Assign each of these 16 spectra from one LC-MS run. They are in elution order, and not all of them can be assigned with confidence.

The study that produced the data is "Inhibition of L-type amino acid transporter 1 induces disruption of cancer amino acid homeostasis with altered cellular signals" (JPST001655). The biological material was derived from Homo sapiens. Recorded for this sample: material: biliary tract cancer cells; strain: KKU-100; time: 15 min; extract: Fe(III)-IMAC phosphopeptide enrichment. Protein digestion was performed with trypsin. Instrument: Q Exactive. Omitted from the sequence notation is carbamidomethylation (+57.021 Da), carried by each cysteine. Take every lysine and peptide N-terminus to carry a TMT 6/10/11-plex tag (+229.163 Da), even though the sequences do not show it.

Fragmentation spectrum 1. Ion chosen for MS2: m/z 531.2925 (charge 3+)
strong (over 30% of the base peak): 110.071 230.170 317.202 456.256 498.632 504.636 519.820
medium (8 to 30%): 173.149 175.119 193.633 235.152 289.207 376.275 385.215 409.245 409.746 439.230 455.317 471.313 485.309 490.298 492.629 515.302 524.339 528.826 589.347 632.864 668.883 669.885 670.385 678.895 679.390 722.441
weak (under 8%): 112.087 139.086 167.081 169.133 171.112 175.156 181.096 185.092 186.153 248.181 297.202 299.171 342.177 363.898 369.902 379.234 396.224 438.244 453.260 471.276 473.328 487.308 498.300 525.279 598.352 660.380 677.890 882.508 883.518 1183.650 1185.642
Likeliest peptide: SPTPKS(+79.97)PPSR (prob. 0.99)
Calculated monoisotopic mass: 1590.8537 Da; Precursor mass error: +1.3 ppm
Ion assignments:
175.119: y1+
456.256: y4+
317.202: b1+
515.302: b3+
485.309: b5++
342.177: y3-NH3+
438.244: y4-H2O+
439.230: y4-NH3+
490.298: y7-H3PO4++
589.347: y9-H3PO4++
519.820: b6-H3PO4++
289.207: a1+
487.308: a3+
498.632: precursor-H3PO4+++
112.087: imm(R-NH3)
230.170: intact tag

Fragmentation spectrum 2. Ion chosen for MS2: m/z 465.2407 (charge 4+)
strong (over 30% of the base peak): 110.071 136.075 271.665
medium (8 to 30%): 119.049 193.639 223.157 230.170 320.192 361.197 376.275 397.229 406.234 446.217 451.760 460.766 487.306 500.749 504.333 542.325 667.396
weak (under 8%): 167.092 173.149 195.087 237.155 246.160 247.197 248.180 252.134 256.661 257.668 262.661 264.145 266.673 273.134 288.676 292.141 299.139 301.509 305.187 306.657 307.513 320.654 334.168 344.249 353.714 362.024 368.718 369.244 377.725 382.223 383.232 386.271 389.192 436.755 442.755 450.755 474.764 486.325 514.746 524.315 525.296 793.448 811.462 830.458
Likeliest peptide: RSS(+79.97)PPGHYYQK (prob. 0.95)
Calculated monoisotopic mass: 1856.9340 Da; Precursor mass error: -0.2 ppm
Ion assignments:
376.275: y1+
504.333: y2+
667.396: y3+
830.458: y4+
386.271: b1+
193.639: b1++
237.155: b2++
320.654: b3++
446.217: b6++
514.746: b7++
486.325: y2-H2O+
487.306: y2-NH3+
542.325: b3-H3PO4+
271.665: b3-H3PO4++
320.192: b4-H3PO4++
368.718: b5-H3PO4++
793.448: b6-H3PO4+
397.229: b6-H3PO4++
167.092: GH-CO internal
195.087: GH internal
252.134: PPG internal
292.141: PGH internal
389.192: PPGH internal
110.071: imm(H)
136.075: imm(Y)
230.170: intact tag

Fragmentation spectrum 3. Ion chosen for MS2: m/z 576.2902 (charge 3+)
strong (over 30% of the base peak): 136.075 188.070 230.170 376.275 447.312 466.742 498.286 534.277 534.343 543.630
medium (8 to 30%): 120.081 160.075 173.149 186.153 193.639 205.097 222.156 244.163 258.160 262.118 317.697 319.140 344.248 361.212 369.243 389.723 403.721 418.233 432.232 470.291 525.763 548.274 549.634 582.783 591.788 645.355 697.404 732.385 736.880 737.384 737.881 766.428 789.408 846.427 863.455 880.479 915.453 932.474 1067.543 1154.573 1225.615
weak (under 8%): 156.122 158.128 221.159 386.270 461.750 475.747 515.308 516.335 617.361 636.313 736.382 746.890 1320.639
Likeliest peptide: REFSGGS(+79.97)YSAK (prob. 0.99)
Calculated monoisotopic mass: 1725.8493 Da; Precursor mass error: -0.3 ppm
Ion assignments:
376.275: y1+
447.312: y2+
534.343: y3+
697.404: y4+
386.270: b1+
193.639: b1++
515.308: b2+
258.160: b2++
403.721: b5++
863.455: b6+
432.232: b6++
516.335: y3-H2O+
766.428: y5-H3PO4+
498.286: b2-NH3+
645.355: b3-NH3+
732.385: b4-NH3+
789.408: b5-NH3+
846.427: b6-NH3+
932.474: b7-H3PO4+
466.742: b7-H3PO4++
548.274: b8-H3PO4++
591.788: b9-H3PO4++
543.630: precursor-H3PO4+++
120.081: imm(F)
136.075: imm(Y)
230.170: intact tag

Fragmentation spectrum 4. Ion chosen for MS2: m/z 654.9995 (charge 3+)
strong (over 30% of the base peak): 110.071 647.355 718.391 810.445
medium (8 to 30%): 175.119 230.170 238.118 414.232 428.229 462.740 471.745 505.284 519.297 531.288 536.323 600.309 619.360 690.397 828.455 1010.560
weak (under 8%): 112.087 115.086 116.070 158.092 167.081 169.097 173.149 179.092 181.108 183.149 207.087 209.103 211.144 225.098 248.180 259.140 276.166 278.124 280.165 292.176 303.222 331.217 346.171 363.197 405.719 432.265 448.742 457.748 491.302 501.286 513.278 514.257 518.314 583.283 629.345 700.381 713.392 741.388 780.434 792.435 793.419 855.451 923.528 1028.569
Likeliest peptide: TTSQAHSLPLS(+79.97)PASTR (prob. 0.99)
Calculated monoisotopic mass: 1961.9775 Da; Precursor mass error: -0.4 ppm
Ion assignments:
175.119: y1+
276.166: y2+
363.197: y3+
531.288: y5+
331.217: b1+
432.265: b2+
519.297: b3+
647.355: b4+
718.391: b5+
855.451: b6+
428.229: b6++
471.745: b7++
158.092: y1-NH3+
259.140: y2-NH3+
346.171: y3-NH3+
513.278: y5-H2O+
514.257: y5-NH3+
600.309: y6-H3PO4+
713.392: y7-H3PO4+
810.445: y8-H3PO4+
923.528: y9-H3PO4+
1010.560: y10-H3PO4+
501.286: b3-H2O+
629.345: b4-H2O+
700.381: b5-H2O+
462.740: b7-H2O++
303.222: a1+
491.302: a3+
619.360: a4+
690.397: a5+
169.097: PA internal
181.108: AH-CO internal
183.149: LP-CO internal
207.087: HS-H2O internal
209.103: AH internal
211.144: LP internal
225.098: HS internal
110.071: imm(H)
112.087: imm(R-NH3)
230.170: intact tag

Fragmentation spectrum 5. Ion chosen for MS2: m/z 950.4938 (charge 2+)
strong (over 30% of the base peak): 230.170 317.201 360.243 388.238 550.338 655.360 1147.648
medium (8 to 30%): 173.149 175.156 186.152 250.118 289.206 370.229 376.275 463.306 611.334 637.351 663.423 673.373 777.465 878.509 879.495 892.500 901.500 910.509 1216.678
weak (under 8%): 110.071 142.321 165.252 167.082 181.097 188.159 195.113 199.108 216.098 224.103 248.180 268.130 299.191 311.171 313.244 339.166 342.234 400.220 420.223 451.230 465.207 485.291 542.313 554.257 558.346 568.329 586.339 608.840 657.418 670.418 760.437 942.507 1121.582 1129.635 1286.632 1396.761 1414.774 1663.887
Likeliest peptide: SAPTS(+79.97)PTATNISSK (prob. 0.90) or SAPTSPT(+79.97)ATNISSK (prob. 0.05)
Localization is not certain.
Calculated monoisotopic mass: 1898.9756 Da; Precursor mass error: -1.4 ppm
Ion assignments (top candidate):
376.275: y1+
463.306: y2+
550.338: y3+
663.423: y4+
777.465: y5+
878.509: y6+
1147.648: y9+
317.201: b1+
388.238: b2+
485.291: b3+
586.339: b4+
760.437: y5-NH3+
1129.635: y9-H2O+
1216.678: y10-H3PO4+
608.840: y10-H3PO4++
1414.774: y12-H3PO4+
370.229: b2-H2O+
568.329: b4-H2O+
655.360: b5-H3PO4+
289.206: a1+
360.243: a2+
558.346: a4+
901.500: precursor-H3PO4++
181.097: PT-H2O internal
199.108: PT internal
216.098: TN internal
400.220: ATNI internal
230.170: intact tag

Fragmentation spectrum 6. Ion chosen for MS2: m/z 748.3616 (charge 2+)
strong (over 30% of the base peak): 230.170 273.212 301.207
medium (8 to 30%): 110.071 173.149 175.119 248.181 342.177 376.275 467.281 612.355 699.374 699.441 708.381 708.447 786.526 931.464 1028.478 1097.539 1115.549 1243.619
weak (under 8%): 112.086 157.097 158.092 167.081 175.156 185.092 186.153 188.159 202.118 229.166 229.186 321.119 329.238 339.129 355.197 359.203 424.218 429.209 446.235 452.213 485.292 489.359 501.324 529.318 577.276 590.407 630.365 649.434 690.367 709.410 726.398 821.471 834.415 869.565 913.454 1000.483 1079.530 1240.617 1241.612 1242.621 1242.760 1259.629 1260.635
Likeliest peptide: APS(+79.97)PSGLMSPSR (prob. 0.98)
Calculated monoisotopic mass: 1494.7105 Da; Precursor mass error: -1.2 ppm
Ion assignments:
175.119: y1+
359.203: y3+
446.235: y4+
577.276: y5+
834.415: y8+
931.464: y9+
301.207: b1+
158.092: y1-NH3+
342.177: y3-NH3+
429.209: y4-NH3+
913.454: y9-H2O+
1000.483: y10-H3PO4+
1097.539: y11-H3PO4+
467.281: b3-H3PO4+
708.381: b6-H3PO4+
821.471: b7-H3PO4+
273.212: a1+
699.374: precursor-H3PO4++
355.197: PSGL internal
112.086: imm(R-NH3)
230.170: intact tag

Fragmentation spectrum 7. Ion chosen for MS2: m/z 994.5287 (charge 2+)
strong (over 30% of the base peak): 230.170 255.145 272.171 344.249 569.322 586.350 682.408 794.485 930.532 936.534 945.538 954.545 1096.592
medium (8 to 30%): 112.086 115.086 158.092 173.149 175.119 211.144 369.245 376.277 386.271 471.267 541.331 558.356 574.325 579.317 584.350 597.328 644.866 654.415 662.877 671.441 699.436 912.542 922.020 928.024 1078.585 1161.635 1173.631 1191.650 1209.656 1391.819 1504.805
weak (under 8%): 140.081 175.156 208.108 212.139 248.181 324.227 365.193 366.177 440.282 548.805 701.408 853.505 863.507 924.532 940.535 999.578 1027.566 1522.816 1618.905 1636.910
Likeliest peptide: RAELPGSSS(+79.97)PLLAQPR (prob. 0.99)
Calculated monoisotopic mass: 1987.0455 Da; Precursor mass error: -1.3 ppm
Ion assignments:
175.119: y1+
272.171: y2+
471.267: y4+
584.350: y5+
794.485: y7+
386.271: b1+
586.350: b3+
699.436: b4+
853.505: b6+
940.535: b7+
1027.566: b8+
158.092: y1-NH3+
255.145: y2-NH3+
863.507: y8-H3PO4+
1191.650: y12-H3PO4+
1504.805: y15-H3PO4+
440.282: b2-NH3+
569.322: b3-NH3+
682.408: b4-NH3+
1096.592: b9-H3PO4+
548.805: b9-H3PO4++
597.328: b10-H3PO4++
1618.905: b14-H3PO4+
558.356: a3+
671.441: a4+
912.542: a7+
999.578: a8+
945.538: precursor-H3PO4++
211.144: LP internal
324.227: PLL internal
112.086: imm(R-NH3)
230.170: intact tag

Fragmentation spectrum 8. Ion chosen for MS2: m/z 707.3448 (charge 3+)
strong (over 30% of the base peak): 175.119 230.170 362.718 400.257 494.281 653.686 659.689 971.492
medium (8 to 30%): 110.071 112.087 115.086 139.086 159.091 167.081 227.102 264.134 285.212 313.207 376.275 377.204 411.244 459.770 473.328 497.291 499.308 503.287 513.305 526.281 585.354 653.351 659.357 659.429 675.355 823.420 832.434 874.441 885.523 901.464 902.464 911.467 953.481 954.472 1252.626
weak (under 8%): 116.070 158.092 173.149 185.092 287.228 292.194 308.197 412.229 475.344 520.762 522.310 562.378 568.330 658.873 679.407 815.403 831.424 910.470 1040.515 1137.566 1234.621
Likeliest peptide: M(+15.99)PSARPPS(+79.97)PPLSSWER (prob. 0.85) or another sequence or form (prob. 0.15)
Calculated monoisotopic mass: 2119.0125 Da; Precursor mass error: +0.0 ppm
Ion assignments:
175.119: y1+
874.441: y7+
971.492: y8+
377.204: b1+
158.092: y1-NH3+
953.481: y8-H2O+
954.472: y8-NH3+
1040.515: y9-H3PO4+
520.762: y9-H3PO4++
1137.566: y10-H3PO4+
1234.621: y11-H3PO4+
823.420: y15-H3PO4++
497.291: b3-CH4SO+
568.330: b4-CH4SO+
526.281: b8-H3PO4++
308.197: PPL internal
412.229: PSAR internal
112.087: imm(R-NH3)
159.091: imm(W)
230.170: intact tag

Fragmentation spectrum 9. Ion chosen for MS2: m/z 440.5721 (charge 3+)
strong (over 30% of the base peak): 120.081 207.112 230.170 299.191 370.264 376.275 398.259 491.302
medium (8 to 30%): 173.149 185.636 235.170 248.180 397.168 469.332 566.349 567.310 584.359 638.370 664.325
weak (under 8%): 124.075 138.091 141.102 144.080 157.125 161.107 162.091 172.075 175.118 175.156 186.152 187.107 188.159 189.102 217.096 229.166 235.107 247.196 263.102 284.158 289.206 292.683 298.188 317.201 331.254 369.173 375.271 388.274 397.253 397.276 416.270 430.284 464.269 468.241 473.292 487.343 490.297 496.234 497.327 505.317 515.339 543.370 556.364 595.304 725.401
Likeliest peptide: S(+79.97)VVSFDK (prob. 0.99)
Calculated monoisotopic mass: 1318.6940 Da; Precursor mass error: +0.4 ppm
Ion assignments:
376.275: y1+
491.302: y2+
638.370: y3+
725.401: y4+
397.168: b1+
496.234: b2+
595.304: b3+
473.292: y2-H2O+
398.259: b2-H3PO4+
497.327: b3-H3PO4+
584.359: b4-H3PO4+
664.325: b4-H2O+
369.173: a1+
468.241: a2+
567.310: a3+
187.107: VS internal
207.112: SF-CO internal
217.096: SF-H2O internal
235.107: SF internal
263.102: FD internal
120.081: imm(F)
230.170: intact tag

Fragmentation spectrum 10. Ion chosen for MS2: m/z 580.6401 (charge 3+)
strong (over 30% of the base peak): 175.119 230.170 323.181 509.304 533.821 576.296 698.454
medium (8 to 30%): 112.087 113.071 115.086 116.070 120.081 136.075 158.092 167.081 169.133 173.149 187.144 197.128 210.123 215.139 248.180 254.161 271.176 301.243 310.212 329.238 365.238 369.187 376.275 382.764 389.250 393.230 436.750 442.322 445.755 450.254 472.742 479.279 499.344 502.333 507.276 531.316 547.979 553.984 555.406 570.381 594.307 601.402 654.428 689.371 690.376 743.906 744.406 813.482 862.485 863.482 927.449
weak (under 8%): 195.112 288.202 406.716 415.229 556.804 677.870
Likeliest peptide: YGGS(+79.97)PRDPVLTLR (prob. 0.99)
Calculated monoisotopic mass: 1738.8970 Da; Precursor mass error: +0.8 ppm
Ion assignments:
175.119: y1+
288.202: y2+
389.250: y3+
502.333: y4+
601.402: y5+
698.454: y6+
813.482: y7+
533.821: y9++
393.230: b1+
450.254: b2+
507.276: b3+
158.092: y1-NH3+
271.176: y2-NH3+
576.296: b4-H3PO4+
415.229: b6-H3PO4++
472.742: b7-H3PO4++
677.870: b11-H3PO4++
365.238: a1+
479.279: a3+
547.979: precursor-H3PO4+++
169.133: PV-CO internal
187.144: LT-CO internal
197.128: PV internal
215.139: LT internal
254.161: PR internal
310.212: PVL internal
369.187: PRD internal
112.087: imm(R-NH3)
136.075: imm(Y)
230.170: intact tag

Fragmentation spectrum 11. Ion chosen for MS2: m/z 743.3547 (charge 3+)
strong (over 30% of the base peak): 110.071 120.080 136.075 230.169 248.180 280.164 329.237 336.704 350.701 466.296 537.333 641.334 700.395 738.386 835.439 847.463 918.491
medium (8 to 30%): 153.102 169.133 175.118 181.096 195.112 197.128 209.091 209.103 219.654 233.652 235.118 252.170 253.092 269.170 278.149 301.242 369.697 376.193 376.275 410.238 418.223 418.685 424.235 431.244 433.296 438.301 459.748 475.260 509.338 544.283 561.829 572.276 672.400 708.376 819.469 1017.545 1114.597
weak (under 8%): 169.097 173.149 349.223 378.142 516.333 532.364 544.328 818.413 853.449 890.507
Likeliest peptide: VHAYFAPVT(+79.97)PPPS(+79.97)VGGSR (prob. 0.99)
Calculated monoisotopic mass: 2227.0431 Da; Precursor mass error: -0.4 ppm
Ion assignments:
175.118: y1+
376.193: y4+
475.260: y5+
418.685: y8++
329.237: b1+
466.296: b2+
233.652: b2++
537.333: b3+
269.170: b3++
700.395: b4+
350.701: b4++
847.463: b5+
424.235: b5++
544.283: y6-H3PO4+
641.334: y7-H3PO4+
738.386: y8-H3PO4+
369.697: y8-H3PO4++
835.439: y9-H3PO4+
418.223: y9-H3PO4++
301.242: a1+
438.301: a2+
509.338: a3+
672.400: a4+
819.469: a5+
169.097: AP internal
169.133: PV-CO internal
195.112: PP internal
197.128: PV internal
209.103: HA internal
378.142: PVT(+79.97) internal
110.071: imm(H)
120.080: imm(F)
136.075: imm(Y)
230.169: intact tag

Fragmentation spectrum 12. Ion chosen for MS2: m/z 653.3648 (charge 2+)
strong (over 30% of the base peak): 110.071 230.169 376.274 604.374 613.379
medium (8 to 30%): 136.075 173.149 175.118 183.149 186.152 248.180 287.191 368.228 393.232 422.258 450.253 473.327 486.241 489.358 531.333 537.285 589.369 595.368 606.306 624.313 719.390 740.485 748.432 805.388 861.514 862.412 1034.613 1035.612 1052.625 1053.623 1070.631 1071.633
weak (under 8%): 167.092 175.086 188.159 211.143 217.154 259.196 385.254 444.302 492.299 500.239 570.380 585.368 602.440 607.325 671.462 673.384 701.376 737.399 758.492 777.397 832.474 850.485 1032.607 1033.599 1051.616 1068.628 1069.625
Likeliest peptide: GYSS(+79.97)LLK (prob. 0.98)
Calculated monoisotopic mass: 1304.7147 Da; Precursor mass error: +0.3 ppm
Ion assignments:
376.274: y1+
489.358: y2+
602.440: y3+
287.191: b1+
450.253: b2+
537.285: b3+
671.462: y4-H3PO4+
758.492: y5-H3PO4+
606.306: b4-H3PO4+
719.390: b5-H3PO4+
832.474: b6-H3PO4+
259.196: a1+
422.258: a2+
604.374: precursor-H3PO4++
136.075: imm(Y)
230.169: intact tag

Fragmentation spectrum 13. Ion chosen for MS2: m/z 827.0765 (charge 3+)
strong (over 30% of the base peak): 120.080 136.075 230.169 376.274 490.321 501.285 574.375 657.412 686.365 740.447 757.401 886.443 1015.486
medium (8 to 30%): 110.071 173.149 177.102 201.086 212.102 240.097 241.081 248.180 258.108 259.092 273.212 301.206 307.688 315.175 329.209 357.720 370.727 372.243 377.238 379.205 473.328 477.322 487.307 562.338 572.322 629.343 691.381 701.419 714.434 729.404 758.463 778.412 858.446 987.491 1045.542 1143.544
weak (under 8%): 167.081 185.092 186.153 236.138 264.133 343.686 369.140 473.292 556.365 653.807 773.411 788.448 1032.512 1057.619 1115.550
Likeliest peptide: AAEAGGAEEQYGFLTT(+79.97)PTK (prob. 0.99)
Calculated monoisotopic mass: 2478.2085 Da; Precursor mass error: -0.3 ppm
Ion assignments:
376.274: y1+
477.322: y2+
574.375: y3+
301.206: b1+
372.243: b2+
501.285: b3+
572.322: b4+
629.343: b5+
686.365: b6+
757.401: b7+
886.443: b8+
1015.486: b9+
1143.544: b10+
556.365: y3-H2O+
657.412: y4-H3PO4+
329.209: y4-H3PO4++
758.463: y5-H3PO4+
273.212: a1+
473.292: a3+
729.404: a7+
858.446: a8+
987.491: a9+
1115.550: a10+
201.086: AE internal
240.097: EQ-H2O internal
241.081: EE-H2O internal
258.108: EQ internal
259.092: EE internal
120.080: imm(F)
136.075: imm(Y)
230.169: intact tag

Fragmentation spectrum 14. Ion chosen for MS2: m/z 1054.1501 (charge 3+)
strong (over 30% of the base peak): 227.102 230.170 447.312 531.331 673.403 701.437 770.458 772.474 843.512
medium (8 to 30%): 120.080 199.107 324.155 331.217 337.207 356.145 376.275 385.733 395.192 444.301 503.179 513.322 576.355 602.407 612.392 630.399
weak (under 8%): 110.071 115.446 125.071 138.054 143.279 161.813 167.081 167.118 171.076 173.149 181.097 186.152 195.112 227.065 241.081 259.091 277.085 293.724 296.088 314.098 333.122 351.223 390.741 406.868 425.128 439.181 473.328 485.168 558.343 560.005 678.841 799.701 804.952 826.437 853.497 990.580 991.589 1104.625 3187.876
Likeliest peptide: TLSVAAAFNEDEDS(+79.97)EPEEM(+15.99)PPEAK (prob. 0.99)
Calculated monoisotopic mass: 3159.4249 Da; Precursor mass error: +1.1 ppm
Ion assignments:
376.275: y1+
447.312: y2+
576.355: y3+
673.403: y4+
337.207: y4++
770.458: y5+
385.733: y5++
331.217: b1+
444.301: b2+
531.331: b3+
630.399: b4+
701.437: b5+
772.474: b6+
843.512: b7+
990.580: b8+
1104.625: b9+
558.343: y3-H2O+
853.497: y6-CH4SO+
513.322: b3-H2O+
612.392: b4-H2O+
602.407: a4+
167.118: PP-CO internal
195.112: PP internal
199.107: EP-CO internal
227.102: EP internal
241.081: EE-H2O internal
259.091: EE internal
277.085: EM(+15.99) internal
324.155: PPE internal
356.145: EPE internal
395.192: PPEA internal
503.179: PEEM(+15.99) internal
120.080: imm(F)
230.170: intact tag
991.589: b8+ iso1

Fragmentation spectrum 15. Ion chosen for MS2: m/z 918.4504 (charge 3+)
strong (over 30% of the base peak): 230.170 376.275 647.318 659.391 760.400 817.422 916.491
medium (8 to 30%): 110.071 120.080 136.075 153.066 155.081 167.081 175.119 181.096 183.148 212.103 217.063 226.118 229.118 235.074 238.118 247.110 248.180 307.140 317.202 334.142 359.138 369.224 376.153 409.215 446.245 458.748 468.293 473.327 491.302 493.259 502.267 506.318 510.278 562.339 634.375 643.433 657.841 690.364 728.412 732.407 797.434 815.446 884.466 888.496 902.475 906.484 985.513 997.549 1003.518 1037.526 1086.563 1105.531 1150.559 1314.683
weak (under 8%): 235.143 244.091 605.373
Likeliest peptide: SESGGLGVSM(+15.99)VEYVLSSS(+79.97)PADK (prob. 0.95)
Calculated monoisotopic mass: 2752.3284 Da; Precursor mass error: +0.4 ppm
Ion assignments:
376.275: y1+
491.302: y2+
562.339: y3+
659.391: y4+
317.202: b1+
446.245: b2+
647.318: b5+
760.400: b6+
817.422: b7+
916.491: b8+
1003.518: b9+
1150.559: b10+
728.412: y5-H3PO4+
815.446: y6-H3PO4+
902.475: y7-H3PO4+
985.513: b9-H2O+
1086.563: b10-CH4SO+
732.407: a6+
888.496: a8+
217.063: SM(+15.99)-H2O internal
229.118: VE internal
235.074: SM(+15.99) internal
247.110: M(+15.99)V internal
334.142: VSM(+15.99) internal
376.153: M(+15.99)VE internal
136.075: imm(Y)
230.170: intact tag

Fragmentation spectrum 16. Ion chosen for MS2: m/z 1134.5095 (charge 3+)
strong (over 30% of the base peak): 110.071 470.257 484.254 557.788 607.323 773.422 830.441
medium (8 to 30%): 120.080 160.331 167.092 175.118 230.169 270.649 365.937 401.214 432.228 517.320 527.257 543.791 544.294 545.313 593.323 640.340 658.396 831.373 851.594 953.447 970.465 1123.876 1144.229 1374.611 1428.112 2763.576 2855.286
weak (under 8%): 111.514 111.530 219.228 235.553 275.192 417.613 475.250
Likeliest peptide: DSLLDGHFVLATLS(+79.97)DTDSHSQDLGS(+79.97)PER (prob. 0.25) or DSLLDGHFVLATLSDTDS(+79.97)HSQDLGS(+79.97)PER (prob. 0.25) or DSLLDGHFVLATLSDT(+79.97)DSHSQDLGS(+79.97)PER (prob. 0.20) or DSLLDGHFVLAT(+79.97)LSDTDSHSQDLGS(+79.97)PER (prob. 0.15) or another sequence or form (prob. 0.15)
Localization is not certain.
Ion assignments (top candidate):
175.118: y1+
401.214: y3+
432.228: b2+
545.313: b3+
658.396: b4+
773.422: b5+
830.441: b6+
484.254: b7++
557.788: b8++
607.323: b9++
527.257: y5-H3PO4+
640.340: y6-H3PO4+
970.465: y9-H3PO4+
475.250: b7-H2O++
517.320: a3+
110.071: imm(H)
120.080: imm(F)
230.169: intact tag